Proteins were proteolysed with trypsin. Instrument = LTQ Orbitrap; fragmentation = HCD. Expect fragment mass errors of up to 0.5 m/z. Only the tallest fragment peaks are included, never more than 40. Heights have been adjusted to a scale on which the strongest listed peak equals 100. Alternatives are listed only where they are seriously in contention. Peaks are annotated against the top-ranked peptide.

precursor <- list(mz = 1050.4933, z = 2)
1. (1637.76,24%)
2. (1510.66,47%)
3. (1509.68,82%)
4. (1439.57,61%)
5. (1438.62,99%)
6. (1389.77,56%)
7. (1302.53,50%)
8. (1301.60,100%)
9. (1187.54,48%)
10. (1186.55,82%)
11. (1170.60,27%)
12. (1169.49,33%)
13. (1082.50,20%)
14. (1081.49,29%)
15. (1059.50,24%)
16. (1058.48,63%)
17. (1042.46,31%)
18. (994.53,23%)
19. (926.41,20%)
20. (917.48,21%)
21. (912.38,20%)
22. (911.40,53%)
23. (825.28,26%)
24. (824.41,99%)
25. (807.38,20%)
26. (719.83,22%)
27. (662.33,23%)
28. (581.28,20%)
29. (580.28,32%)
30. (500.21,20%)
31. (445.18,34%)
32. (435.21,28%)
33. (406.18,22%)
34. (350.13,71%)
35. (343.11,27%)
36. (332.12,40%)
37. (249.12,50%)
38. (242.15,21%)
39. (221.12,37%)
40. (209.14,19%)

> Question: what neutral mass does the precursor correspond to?
2098.972 Da, the result of (m/z minus 1.00728) times 2.

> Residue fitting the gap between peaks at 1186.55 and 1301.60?
The gap is 115.05, which matches aspartate (D), residue mass 115.03.

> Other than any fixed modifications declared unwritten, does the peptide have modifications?
No reportable modification.

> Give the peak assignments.
406.18: y4, 580.28: y6 +SS, 824.41: y8 +PF, 911.40: y9 +S, 1058.48: y10 +F, 1186.55: y11 +Q, 1301.60: y12 +D, 1438.62: y13 +H, 719.83: y13²⁺, 1509.68: y14 +A, 1637.76: y15 +Q, 926.41: y17²⁺ +TL, 249.12: b2 +TF, 350.13: b3 +T, 662.33: b6 +LQA, 1042.46: b9 +HDQ, 807.38: y8-NH3, 1169.49: y11-NH3, 917.48: y17-H2O²⁺, 332.12: b3-H2O, 445.18: b4-H2O, 221.12: a2, 435.21: a4, 825.28: y8 13C, 912.38: y9 13C, 1059.50: y10 13C, 1170.60: y11-NH3 13C, 1187.54: y11 13C, 1302.53: y12 13C, 1439.57: y13 13C, 1510.66: y14 13C

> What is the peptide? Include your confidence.
TFTLQAHDQFSPFSSSSGR
Match probability: 0.99